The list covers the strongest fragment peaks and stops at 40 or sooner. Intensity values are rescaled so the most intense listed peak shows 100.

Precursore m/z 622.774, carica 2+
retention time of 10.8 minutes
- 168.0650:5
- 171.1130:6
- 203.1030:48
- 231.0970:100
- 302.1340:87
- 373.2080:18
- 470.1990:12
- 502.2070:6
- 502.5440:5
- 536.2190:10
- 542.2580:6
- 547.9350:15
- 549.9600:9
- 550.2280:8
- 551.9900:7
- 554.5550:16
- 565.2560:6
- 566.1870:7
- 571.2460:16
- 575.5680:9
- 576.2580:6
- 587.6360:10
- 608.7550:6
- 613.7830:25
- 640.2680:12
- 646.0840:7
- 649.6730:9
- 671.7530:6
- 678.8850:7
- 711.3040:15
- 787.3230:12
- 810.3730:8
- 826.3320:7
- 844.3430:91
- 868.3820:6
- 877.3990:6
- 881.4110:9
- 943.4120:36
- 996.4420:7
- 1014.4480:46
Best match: TEAVGTDTHQAD
Est. probability: 0.99
Lower-ranked matches: none found
PTMs: none
Formula: C49H77N15O23
Calculated monoisotopic mass: 1243.5317 Da
Explained intensity: 64%
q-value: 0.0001
Protein: Uncharacterized protein (TGME49_214140, S8EW31)
Organism: Toxoplasma gondii
Measured neutral mass: 1243.533 Da
What each peak is: 470.1990 (y4); 571.2460 (y5); 787.3230 (y7); 844.3430 (y8); 943.4120 (y9); 1014.4480 (y10); 231.0970 (b2); 302.1340 (b3); 826.3320 (y8-18); 996.4420 (y10-18); 203.1030 (a2); 171.1130 (int(AV))

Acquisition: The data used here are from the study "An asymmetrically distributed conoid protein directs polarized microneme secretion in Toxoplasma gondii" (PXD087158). Biological source: Toxoplasma gondii ME49. Biotinylated proteins enriched on streptavidin magnetic beads, separated by SDS-PAGE, in-gel reduced, alkylated and trypsin-digested; peptides analysed by LC-MS/MS on Orbitrap Astral and Orbitrap Eclipse. Sample details: extract: streptavidin enrichment of biotinylated proteins, in-gel tryptic digest. The proteins underwent trypsin digestion.